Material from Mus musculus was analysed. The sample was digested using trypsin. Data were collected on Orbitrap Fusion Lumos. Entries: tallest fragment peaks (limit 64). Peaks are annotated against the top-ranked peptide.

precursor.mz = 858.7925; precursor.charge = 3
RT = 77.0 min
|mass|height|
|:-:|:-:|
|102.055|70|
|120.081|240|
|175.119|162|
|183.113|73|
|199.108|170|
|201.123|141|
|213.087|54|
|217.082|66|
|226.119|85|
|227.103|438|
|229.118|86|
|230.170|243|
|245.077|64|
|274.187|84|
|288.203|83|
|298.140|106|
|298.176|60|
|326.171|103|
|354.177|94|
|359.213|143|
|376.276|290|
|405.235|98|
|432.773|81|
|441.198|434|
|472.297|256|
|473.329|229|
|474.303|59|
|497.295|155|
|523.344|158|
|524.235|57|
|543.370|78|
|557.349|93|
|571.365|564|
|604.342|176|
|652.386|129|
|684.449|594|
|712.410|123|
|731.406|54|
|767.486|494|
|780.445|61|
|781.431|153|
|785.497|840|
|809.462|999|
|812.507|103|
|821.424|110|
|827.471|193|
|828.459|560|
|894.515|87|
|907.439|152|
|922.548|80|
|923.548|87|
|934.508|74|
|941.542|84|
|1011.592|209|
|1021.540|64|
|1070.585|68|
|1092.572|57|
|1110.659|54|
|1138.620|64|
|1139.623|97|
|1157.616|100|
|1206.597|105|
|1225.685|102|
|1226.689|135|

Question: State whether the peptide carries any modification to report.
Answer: Modified: yes (a TMT 6/10/11-plex tag on the N-terminus and phosphorylation on S19).

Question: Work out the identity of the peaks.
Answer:
- y1 +R, 175.119
- y2 +V, 274.187
- y8, 907.439
- b1 +[TMT6plex]-E, 359.213
- b2 +L, 472.297
- b3 +V, 571.365
- b4 +I, 684.449
- b5 +T, 785.497
- b7 +PE, 1011.592
- b8 +V, 1110.659
- b9 +D, 1225.685
- y7-98, 712.410
- y8-98, 809.462
- y8-98(2+), 405.235
- y9-98, 922.548
- y11-98, 1138.620
- b5-18, 767.486
- a3, 543.370
- LS-18 internal, 183.113
- TP internal, 199.108
- LS internal, 201.123
- SE internal, 217.082
- PGA internal, 226.119
- PE internal, 227.103
- EV internal, 229.118
- PEV internal, 326.171
- PGAQ internal, 354.177
- PEVD internal, 441.198
- immonium E, 102.055
- cleaved tag, 230.170
- y9-98+i, 923.548
- b9+i, 1226.689

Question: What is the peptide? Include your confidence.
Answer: {"[TMT6plex]-ELVITPEVDLSEIPGAQIS[Phospho]VR": "99%"}